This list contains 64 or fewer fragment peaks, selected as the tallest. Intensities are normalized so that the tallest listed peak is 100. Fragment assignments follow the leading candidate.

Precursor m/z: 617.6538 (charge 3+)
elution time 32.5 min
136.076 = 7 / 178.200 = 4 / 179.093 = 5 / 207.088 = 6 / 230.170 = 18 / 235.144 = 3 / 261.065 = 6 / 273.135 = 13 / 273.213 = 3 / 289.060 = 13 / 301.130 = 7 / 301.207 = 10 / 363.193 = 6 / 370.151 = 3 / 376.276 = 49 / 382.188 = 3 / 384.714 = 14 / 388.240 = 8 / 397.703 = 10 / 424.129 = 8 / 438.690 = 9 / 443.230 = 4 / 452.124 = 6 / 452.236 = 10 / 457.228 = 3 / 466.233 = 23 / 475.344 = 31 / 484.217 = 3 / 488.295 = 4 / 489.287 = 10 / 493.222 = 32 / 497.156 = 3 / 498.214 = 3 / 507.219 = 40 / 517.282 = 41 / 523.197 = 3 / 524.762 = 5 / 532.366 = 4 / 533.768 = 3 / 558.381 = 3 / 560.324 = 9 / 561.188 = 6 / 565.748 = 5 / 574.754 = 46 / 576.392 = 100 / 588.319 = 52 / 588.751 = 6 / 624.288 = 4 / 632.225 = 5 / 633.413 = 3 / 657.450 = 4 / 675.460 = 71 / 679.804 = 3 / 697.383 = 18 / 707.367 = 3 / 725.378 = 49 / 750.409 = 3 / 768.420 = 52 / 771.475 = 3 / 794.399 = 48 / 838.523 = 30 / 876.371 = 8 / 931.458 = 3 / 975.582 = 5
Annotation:
m/z 136.08: Imm-Y
m/z 230.17: intact tag
m/z 261.07: HC(triox)-CO internal
m/z 273.14: HY-CO internal
m/z 273.21: a1
m/z 289.06: HC(triox) internal
m/z 301.13: HY internal
m/z 301.21: b1
m/z 363.19: b5++
m/z 376.28: y1
m/z 388.24: b2
m/z 438.69: b6++
m/z 452.12: C(triox)HY internal
m/z 475.34: y2
m/z 488.30: y6++
m/z 489.29: a3
m/z 497.16: AHC(triox)H internal
m/z 498.21: b7-H2O++
m/z 507.22: b7++
m/z 517.28: b3
m/z 558.38: y3-H2O
m/z 560.32: a4
m/z 576.39: y3
m/z 588.32: b4
m/z 588.75: b8++
m/z 657.45: y4-H2O
m/z 675.46: y4
m/z 679.80: b10-H2O++
m/z 697.38: a5
m/z 707.37: b5-H2O
m/z 725.38: b5
m/z 838.52: y5
m/z 876.37: b6
m/z 975.58: y6
Leading candidate: (tmt)-ASEAHC(triox)HYVTVK(tmt), probable, 90%
Modified residues: a TMT 6/10/11-plex tag on the N-terminus, trioxidation on C6 and a TMT 6/10/11-plex tag on K12; Molecular formula: C74[13C]8H129N19[15N]2O25S; Error: -0.1 ppm; Measured neutral mass: 1849.940 Da; Residues whose order the peaks leave open: none

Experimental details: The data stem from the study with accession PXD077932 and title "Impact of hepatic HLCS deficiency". The sample was prepared from Mus musculus. Conditions of this sample: run type: fraction series; material: liver; genotype: Hlcs floxed; time: 24 h fasted; tmt mix: eGFP-injected control and iCre-injected Hlcs liver knockout; fraction: 15. enzyme=trypsin. Spectra were acquired by HCD fragmentation; the instrument was Orbitrap Fusion Lumos.